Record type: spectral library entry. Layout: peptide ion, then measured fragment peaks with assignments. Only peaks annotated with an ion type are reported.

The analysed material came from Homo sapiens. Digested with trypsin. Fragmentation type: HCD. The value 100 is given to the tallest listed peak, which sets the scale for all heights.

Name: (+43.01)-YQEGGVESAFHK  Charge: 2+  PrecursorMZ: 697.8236
```
{101.071, 27} [imm(Q)]
{102.055, 4} [imm(E)]
{110.072, 37} [imm(H)]
{120.081, 5} [imm(F)]
{129.103, 13} [y(1)-18]
{130.087, 6} [y(1)-17]
{136.076, 100} [imm(Y)]
{147.113, 9} [y(1)]
{179.082, 37} [a(1)]
{207.077, 15} [b(1)]
{230.114, 6} [QE-28 internal]
{240.098, 4} [QE-18 internal]
{257.141, 3} [FH-28 internal]
{258.109, 9} [QE internal]
{266.162, 19} [y(2)-18]
{284.173, 40} [y(2)]
{285.136, 12} [FH internal]
{318.110, 5} [b(2)-17]
{335.136, 8} [b(2)]
{431.241, 11} [y(3)]
{502.278, 6} [y(4)]
{589.311, 14} [y(5)]
{700.346, 4} [y(6)-18]
{718.354, 12} [y(6)]
{817.421, 4} [y(7)]
{874.441, 6} [y(8)]
{931.467, 21} [y(9)]
{1042.499, 4} [y(10)-18]
{1060.512, 12} [y(10)]
```
How sure: 99%

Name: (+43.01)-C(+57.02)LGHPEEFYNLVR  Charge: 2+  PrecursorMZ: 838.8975
```
{133.043, 2} [imm(C(cam))]
{167.092, 13} [GH-28 internal]
{175.119, 8} [y(1)]
{176.048, 3} [a(1)]
{195.087, 7} [GH internal]
{204.043, 13} [b(1)]
{227.102, 2} [PE internal]
{235.118, 2} [HP internal]
{257.160, 1} [y(2)-17]
{274.187, 2} [y(2)]
{308.171, 5} [LGH internal]
{317.127, 6} [b(2)]
{356.144, 3} [PEE internal]
{374.148, 6} [b(3)]
{387.270, 1} [y(3)]
{483.211, 12} [a(4)]
{484.286, 1} [y(4)-17]
{501.313, 2} [y(4)]
{503.212, 2} [PEEF internal]
{511.206, 8} [b(4)]
{583.793, 4} [y(9)(2+)]
{643.317, 5} [y(10)-18(2+)]
{652.322, 4} [y(10)(2+)]
{664.375, 3} [y(5)]
{666.273, 1} [PEEFY internal]
{680.834, 2} [y(11)(2+)]
{737.377, 1} [y(12)(2+)]
{780.315, 2} [PEEFYN internal]
{811.443, 8} [y(6)]
{830.380, 3} [p-17(2+)]
{940.485, 7} [y(7)]
{1069.528, 7} [y(8)]
{1148.571, 2} [y(9)-18]
{1149.556, 5} [y(9)-17]
{1166.580, 100} [y(9)]
{1290.509, 1} [b(10)]
{1303.638, 5} [y(10)]
{1360.661, 9} [y(11)]
{1473.744, 1} [y(12)]
```
How sure: 99%

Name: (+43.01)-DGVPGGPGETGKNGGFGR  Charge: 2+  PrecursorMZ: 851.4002
```
{127.086, 1} [PG-28 internal]
{155.081, 3} [PG internal]
{159.040, 2} [b(1)]
{175.118, 2} [y(1)]
{212.102, 9} [PGG internal]
{216.061, 14} [b(2)]
{232.140, 2} [y(2)]
{269.124, 11} [GGPG internal]
{284.124, 2} [PGE internal]
{287.134, 6} [a(3)]
{315.129, 7} [b(3)]
{341.145, 1} [GPGE internal]
{366.176, 1} [PGGPG internal]
{379.208, 1} [y(3)]
{436.228, 1} [y(4)]
{493.250, 4} [y(5)]
{495.218, 5} [PGGPGE internal]
{540.264, 1} [y(11)(2+)]
{579.784, 1} [y(12)-18(2+)]
{588.790, 17} [y(12)(2+)]
{607.293, 6} [y(6)]
{617.301, 18} [y(13)(2+)]
{645.811, 13} [y(14)(2+)]
{685.331, 10} [y(15)-18(2+)]
{685.825, 6} [y(15)-17(2+)]
{694.337, 100} [y(15)(2+)]
{735.389, 2} [y(7)]
{772.383, 2} [y(17)(2+)]
{775.379, 1} [y(8)-17]
{792.409, 9} [y(8)]
{893.456, 13} [y(9)]
{1022.497, 3} [y(10)]
{1079.520, 3} [y(11)]
{1176.571, 10} [y(12)]
{1233.592, 5} [y(13)]
{1290.613, 11} [y(14)]
{1369.665, 2} [y(15)-18]
{1370.643, 3} [y(15)-17]
{1387.667, 57} [y(15)]
```
How sure: 99%

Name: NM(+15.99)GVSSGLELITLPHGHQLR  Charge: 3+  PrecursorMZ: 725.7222
```
{175.121, 5} [y(1)]
{198.089, 7} [b(2)-64]
{245.061, 7} [b(2)-17]
{255.110, 4} [b(3)-64]
{262.087, 42} [b(2)]
{300.158, 3} [GLE internal]
{302.082, 6} [b(3)-17]
{304.135, 4} [M(+15.99)GV internal]
{319.109, 19} [b(3)]
{374.207, 3} [y(6)(2+)]
{390.184, 17} [a(4)]
{416.264, 4} [y(3)]
{418.178, 9} [b(4)]
{422.733, 14} [y(7)(2+)]
{479.280, 3} [y(8)(2+)]
{529.803, 4} [y(9)(2+)]
{553.327, 5} [y(4)]
{586.345, 5} [y(10)(2+)]
{610.348, 11} [y(5)]
{642.886, 7} [y(11)(2+)]
{670.349, 4} [PHGHQL internal]
{707.407, 10} [y(12)(2+)]
{747.406, 6} [y(6)]
{792.465, 12} [y(14)(2+)]
{827.437, 5} [y(7)-17]
{835.977, 11} [y(15)(2+)]
{844.460, 100} [y(7)]
{870.499, 3} [y(16)-18(2+)]
{870.991, 3} [y(16)-17(2+)]
{879.494, 40} [y(16)(2+)]
{891.390, 4} [b(9)]
{929.029, 6} [y(17)(2+)]
{929.525, 7} [y(17)(2+) M+1]
{957.541, 43} [y(8)]
{1058.593, 38} [y(9)]
{1171.680, 15} [y(10)]
{1284.770, 6} [y(11)]
{1413.815, 4} [y(12)]
```
How sure: 99%